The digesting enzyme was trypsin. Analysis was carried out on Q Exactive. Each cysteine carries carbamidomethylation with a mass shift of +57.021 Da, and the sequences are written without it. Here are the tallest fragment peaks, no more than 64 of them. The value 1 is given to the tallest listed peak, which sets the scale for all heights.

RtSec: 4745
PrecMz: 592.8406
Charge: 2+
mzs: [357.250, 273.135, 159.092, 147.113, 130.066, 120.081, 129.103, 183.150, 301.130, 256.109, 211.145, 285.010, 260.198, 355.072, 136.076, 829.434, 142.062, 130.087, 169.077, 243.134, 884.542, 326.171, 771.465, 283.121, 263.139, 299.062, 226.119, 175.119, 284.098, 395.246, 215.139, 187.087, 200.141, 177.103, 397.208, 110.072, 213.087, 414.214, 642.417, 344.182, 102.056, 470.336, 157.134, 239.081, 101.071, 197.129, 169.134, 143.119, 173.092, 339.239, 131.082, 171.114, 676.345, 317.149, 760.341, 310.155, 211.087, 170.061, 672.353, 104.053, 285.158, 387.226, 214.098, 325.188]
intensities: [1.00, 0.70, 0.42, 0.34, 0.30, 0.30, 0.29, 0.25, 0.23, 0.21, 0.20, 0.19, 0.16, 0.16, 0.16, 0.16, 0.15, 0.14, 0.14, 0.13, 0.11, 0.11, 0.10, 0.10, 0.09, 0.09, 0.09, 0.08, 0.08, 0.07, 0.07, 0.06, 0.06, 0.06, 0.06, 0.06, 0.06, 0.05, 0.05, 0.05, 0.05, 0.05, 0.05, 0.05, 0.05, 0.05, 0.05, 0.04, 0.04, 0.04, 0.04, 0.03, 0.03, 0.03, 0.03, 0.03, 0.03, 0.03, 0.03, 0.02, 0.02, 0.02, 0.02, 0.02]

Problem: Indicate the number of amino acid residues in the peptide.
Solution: Number of residues: 10.

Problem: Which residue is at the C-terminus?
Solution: That is lysine (K).

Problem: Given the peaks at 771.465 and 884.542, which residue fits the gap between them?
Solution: Gap of 113.077 observed, consistent with residue mass 113.084 for leucine or isoleucine (L/I).

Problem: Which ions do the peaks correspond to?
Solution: Imm-E (102.056); y1-H2O (129.103); y1-NH3 (130.087); y1 (147.113); Imm-W (159.092); int. TA (173.092); int. IP-CO (183.150); int. IP (211.145); int. IE-CO (215.139); int. IE (243.134); y2 (260.198); a2 (273.135); b2-H2O (283.121); b2 (301.130); int. IET-H2O (326.171); y3-H2O (339.239); int. IET (344.182); y3 (357.250); b3 (414.214); y4 (470.336); y6 (642.417); y7 (771.465); y8 (884.542)

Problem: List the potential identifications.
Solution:
  NWIETAIPLK 99%

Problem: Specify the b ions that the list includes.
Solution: b2 and b3.